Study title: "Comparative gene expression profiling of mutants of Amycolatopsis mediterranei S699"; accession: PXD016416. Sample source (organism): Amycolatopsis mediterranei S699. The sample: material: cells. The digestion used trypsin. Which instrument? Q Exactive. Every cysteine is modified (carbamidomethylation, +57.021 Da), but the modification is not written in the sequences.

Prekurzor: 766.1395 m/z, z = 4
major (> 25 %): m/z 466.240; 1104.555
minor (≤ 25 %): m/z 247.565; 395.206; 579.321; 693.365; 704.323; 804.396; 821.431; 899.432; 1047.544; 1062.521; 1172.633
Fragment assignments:
  395.206 y_3 +GYR
  466.240 y_4 +A
  579.321 y_5 +I
  693.365 y_6 +N
  821.431 y_8 +GA
  899.432 b_17²⁺
  804.396 y_8-NH3
  1062.521 b_20-H2O²⁺
Candidates, best first:
* DLAGIHFTGSTATFQHLWGTVGANIAGYR, probability 0.60
Observed mass: 3060.529 Da